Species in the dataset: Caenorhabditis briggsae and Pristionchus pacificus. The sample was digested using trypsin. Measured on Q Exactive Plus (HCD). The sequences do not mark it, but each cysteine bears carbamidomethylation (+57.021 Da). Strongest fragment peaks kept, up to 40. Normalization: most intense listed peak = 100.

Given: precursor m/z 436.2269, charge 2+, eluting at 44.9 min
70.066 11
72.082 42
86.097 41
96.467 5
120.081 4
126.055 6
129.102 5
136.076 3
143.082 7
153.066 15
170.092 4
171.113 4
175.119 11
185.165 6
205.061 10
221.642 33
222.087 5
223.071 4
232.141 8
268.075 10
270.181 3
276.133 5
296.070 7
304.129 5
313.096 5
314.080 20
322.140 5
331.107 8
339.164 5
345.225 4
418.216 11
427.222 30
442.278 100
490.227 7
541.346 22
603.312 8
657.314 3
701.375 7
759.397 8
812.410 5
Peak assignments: 70.066 (imm. P), 72.082 (imm. V), 86.097 (imm. L/I), 143.082 (a1), 171.113 (int IG), 175.119 (y1), 221.642 (y4++), 232.141 (y2), 313.096 (b2-H2O), 314.080 (b2-NH3), 331.107 (b2), 345.225 (y3), 427.222 (precursor-H2O++), 442.278 (y4), 541.346 (y5), 701.375 (y6)
ID: [+42.0106]-QCVPIGR
Assignment confidence: probable
Molecular formula: C36H62N12O11S
Theoretical neutral mass: 870.4382 Da
Error: +1.2 ppm
Intensity explained: 70%
Cleavages seen: 6 of 6
From protein: Basement membrane-specific heparan sulfate proteoglycan core protein (WBGene00099475, A0A8R1YA67)
Residues: 2024-2030
Taxon: Pristionchus pacificus
Precursor neutral mass: 870.439 Da
Residues whose order the peaks leave open: none